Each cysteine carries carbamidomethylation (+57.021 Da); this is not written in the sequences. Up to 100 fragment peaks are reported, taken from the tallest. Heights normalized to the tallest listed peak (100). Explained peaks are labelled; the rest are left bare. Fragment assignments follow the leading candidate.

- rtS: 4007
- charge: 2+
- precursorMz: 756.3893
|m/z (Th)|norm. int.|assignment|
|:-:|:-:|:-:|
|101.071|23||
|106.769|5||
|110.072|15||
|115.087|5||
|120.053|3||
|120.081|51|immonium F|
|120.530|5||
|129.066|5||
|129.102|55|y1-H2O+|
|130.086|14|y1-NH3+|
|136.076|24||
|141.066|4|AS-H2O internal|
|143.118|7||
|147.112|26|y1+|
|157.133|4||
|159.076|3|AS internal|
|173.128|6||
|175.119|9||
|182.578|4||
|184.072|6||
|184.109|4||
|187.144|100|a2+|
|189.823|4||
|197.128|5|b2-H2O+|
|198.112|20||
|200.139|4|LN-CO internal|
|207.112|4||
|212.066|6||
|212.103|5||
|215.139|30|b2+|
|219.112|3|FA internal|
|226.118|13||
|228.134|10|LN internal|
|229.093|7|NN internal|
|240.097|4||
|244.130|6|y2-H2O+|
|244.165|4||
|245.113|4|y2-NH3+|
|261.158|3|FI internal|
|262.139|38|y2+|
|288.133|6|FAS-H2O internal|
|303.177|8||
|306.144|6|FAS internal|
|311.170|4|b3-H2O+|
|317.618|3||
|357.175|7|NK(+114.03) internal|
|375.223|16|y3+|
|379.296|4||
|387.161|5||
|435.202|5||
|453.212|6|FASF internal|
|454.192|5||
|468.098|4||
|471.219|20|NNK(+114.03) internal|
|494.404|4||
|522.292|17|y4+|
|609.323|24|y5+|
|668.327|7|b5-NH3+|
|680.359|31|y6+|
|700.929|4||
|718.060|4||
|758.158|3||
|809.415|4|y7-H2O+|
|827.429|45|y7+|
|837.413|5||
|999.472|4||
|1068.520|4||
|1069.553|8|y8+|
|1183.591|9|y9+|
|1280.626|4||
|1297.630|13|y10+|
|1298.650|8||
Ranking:
- TLNNK(+114.03)FASFIDK | 90%
Matched intensity: 70%
Cleavages seen: 10 of 11

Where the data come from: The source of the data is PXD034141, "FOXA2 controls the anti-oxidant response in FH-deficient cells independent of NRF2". Derived from Mus musculus. Conditions of this sample: strain: Fh1-/- clone 1 cell line; material: cells; genotype: Fh1 knockout; time: 48 hours culture; extract: RIME immunoprecipitation, on-bead tryptic digest. The enzyme used for digestion was trypsin. Measured on Q Exactive HF (HCD).